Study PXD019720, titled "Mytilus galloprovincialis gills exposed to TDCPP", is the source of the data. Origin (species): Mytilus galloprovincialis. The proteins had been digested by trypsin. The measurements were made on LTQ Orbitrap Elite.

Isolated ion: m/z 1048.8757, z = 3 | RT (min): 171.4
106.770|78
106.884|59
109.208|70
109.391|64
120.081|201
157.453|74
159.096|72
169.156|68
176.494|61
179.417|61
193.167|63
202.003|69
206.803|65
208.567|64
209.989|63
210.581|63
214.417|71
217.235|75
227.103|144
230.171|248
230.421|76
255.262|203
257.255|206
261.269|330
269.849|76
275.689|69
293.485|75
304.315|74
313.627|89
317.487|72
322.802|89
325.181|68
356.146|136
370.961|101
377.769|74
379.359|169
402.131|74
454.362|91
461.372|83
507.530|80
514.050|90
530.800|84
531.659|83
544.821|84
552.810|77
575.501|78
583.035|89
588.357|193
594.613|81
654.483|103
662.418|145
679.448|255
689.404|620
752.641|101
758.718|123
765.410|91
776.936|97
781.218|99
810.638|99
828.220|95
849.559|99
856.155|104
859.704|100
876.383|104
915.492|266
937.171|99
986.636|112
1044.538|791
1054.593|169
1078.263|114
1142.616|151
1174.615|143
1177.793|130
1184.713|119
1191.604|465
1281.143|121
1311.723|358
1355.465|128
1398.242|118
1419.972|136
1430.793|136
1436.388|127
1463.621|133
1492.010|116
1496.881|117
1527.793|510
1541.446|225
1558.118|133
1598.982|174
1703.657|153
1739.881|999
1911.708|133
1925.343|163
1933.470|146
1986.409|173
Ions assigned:
y3 679.448
y6 1054.593
y9 1311.723
y11 1527.793
y13 1739.881
b4 588.357
b5 689.404
b7 915.492
b8 1044.538
b9 1191.604
y3-NH3 662.418
int. PEE 356.146
imm. F 120.081
whole tag 230.171
Leading candidate: (tmt)-LSGTTPEEFITPDSEGLSPYDK(tmt)FR 0.90
PTMs: a TMT 6/10/11-plex tag on the N-terminus and a TMT 6/10/11-plex tag on K22
Theoretical neutral mass: 3143.6069 Da
Share of listed intensity explained: 38%
Protein match: Neural-cadherin (MGAL_10B017719, A0A8B6EUY3)
Organism: Mytilus galloprovincialis
Precursor neutral mass: 3143.605 Da
Residues whose order the peaks leave open: L1-T4, P6-E7, I10-T11, P12-D13, S14-E15, G16-S18, P19-D21, K22-R24